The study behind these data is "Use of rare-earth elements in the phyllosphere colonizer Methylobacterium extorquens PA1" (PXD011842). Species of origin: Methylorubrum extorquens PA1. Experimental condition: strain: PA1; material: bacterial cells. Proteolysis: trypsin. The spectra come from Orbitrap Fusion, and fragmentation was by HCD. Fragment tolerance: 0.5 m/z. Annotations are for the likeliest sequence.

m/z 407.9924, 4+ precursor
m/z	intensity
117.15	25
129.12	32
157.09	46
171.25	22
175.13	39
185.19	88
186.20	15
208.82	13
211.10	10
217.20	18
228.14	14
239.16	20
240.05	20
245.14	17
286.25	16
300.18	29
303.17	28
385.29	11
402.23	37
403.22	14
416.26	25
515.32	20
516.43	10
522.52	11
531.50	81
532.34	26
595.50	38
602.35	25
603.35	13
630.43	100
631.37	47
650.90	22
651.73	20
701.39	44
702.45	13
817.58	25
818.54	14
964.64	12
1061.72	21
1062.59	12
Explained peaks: 157.09 y_1-H2O; 175.13 y_1; 185.19 a_2; 208.82 y_3^2; 286.25 y_2-NH3; 303.17 y_2; 416.26 y_3; 522.52 y_9-H2O^2; 531.50 y_9^2; 595.50 y_10^2; 602.35 y_5; 603.35 y_5 iso1; 817.58 y_7; 818.54 y_7 iso1; 964.64 y_8; 1061.72 y_9; 1062.59 y_9 iso1
Match: LVVQKPFSQADLKR
Estimated confidence: 99%
Chemical formula: C74H125N21O20
Monoisotopic mass: 1627.9410 Da
Mass error: -0.3 ppm
Matched intensity: 47%
Backbone bonds with an ion: 8 of 13
Taxon: Methylorubrum extorquens
Order not fixed by the main ion series: L1-Q4, S8-Q9, A10-D11